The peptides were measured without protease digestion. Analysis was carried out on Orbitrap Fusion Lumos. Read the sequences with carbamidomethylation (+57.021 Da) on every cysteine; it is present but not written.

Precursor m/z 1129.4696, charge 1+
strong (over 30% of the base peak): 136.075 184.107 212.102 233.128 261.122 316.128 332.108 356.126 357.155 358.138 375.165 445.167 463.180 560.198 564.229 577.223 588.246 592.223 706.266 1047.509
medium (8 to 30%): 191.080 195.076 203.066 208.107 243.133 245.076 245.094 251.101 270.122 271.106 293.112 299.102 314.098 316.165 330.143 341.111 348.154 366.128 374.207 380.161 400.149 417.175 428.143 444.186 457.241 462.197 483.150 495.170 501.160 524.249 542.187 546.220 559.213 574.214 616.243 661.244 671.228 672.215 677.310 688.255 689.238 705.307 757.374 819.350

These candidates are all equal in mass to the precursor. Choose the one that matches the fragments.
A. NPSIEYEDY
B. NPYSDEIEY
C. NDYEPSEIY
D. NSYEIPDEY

NPYSDEIEY (B). b and y ions that find a matching peak: 1 for A, 6 for B, 1 for C and 1 for D.

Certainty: secure
Ion assignments:
mz,ion
212.102,b2
375.165,b3
462.197,b4
577.223,b5
706.266,b6
819.350,b7
293.112,y2-H2O
444.186,b4-H2O
445.167,b4-NH3
559.213,b5-H2O
560.198,b5-NH3
688.255,b6-H2O
689.238,b6-NH3
184.107,a2
314.098,internal SDE-H2O
330.143,internal PYS-H2O
332.108,internal SDE
348.154,internal PYS
366.128,internal YSD
463.180,internal PYSD
495.170,internal YSDE
592.223,internal PYSDE
705.307,internal PYSDEI
136.075,immonium Y